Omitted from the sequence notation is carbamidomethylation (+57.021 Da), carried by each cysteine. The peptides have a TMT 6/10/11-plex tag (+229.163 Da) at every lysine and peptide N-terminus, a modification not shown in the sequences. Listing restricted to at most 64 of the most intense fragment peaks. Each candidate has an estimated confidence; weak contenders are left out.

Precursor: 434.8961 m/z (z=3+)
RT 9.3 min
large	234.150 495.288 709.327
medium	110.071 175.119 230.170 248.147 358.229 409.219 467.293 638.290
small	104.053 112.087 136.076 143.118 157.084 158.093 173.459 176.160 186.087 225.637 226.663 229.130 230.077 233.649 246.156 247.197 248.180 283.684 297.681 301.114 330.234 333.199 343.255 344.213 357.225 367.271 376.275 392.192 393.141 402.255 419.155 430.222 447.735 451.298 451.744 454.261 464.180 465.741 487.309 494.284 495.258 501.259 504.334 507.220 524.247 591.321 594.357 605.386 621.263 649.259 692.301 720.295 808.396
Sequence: QHVANDYAR (confidence 99%)
Modified residues: only the fixed ones | Bond coverage: 8 of 8 | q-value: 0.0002 | Source protein: Lysosomal alpha-mannosidase (MAN2B1, O00754) | Protein positions: 455-463 | Organism: Homo sapiens | Stretches of unproven order: none
Explained peaks:
175.12,y1
246.16,y2
409.22,y3
524.25,y4
638.29,y5
709.33,y6
808.40,y7
358.23,b1
495.29,b2
248.15,b2^2+
594.36,b3
297.68,b3^2+
333.20,b4^2+
447.74,b6^2+
158.09,y1-NH3
229.13,y2-NH3
392.19,y3-NH3
507.22,y4-NH3
621.26,y5-NH3
692.30,y6-NH3
330.23,a1
467.29,a2
186.09,AN internal
230.08,ND internal
301.11,AND internal
393.14,NDY internal
464.18,ANDY internal
110.07,immonium H
112.09,immonium R-NH3
136.08,immonium Y
230.17,whole tag

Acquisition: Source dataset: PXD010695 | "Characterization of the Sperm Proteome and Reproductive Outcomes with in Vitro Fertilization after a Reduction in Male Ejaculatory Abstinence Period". The sample was taken from Homo sapiens. Sample conditions: material: sperm from semen; clinical group: normal. Digestion of the proteins employed trypsin. Fragmentation: HCD; instrument: Orbitrap Fusion.